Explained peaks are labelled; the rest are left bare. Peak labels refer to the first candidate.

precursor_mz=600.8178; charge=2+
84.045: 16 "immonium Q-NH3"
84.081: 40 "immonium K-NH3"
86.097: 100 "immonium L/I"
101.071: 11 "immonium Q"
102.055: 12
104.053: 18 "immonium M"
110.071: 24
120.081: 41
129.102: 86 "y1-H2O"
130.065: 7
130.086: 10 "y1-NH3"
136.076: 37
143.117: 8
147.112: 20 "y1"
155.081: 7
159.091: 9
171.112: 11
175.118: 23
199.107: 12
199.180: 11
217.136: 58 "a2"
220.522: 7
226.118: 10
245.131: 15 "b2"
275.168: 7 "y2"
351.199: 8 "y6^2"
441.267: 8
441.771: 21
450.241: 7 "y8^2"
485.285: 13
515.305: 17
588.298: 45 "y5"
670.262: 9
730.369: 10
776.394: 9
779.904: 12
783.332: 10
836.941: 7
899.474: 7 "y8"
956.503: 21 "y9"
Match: MIGPTIPTDQK (0.99)
Modifications: none
Chemical formula: C52H89N13O17S
Calculated mass: 1199.6220 Da
Error: -0.8 ppm
Explained intensity: 58%
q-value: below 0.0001
From protein: Mitochondrial nucleoid-associated protein 1 (MTNAP1, Q9BSJ5)
Taxon: Homo sapiens
Measured neutral mass: 1199.621 Da

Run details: Taxonomy: Homo sapiens. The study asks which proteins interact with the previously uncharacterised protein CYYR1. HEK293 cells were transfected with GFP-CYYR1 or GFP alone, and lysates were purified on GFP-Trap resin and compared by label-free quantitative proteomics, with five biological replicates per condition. Experimental condition: strain: HEK293; material: cell lysate; extract: GFP-Trap affinity pull-down. enzyme=trypsin. Spectra were recorded on Q Exactive HF-X using HCD fragmentation.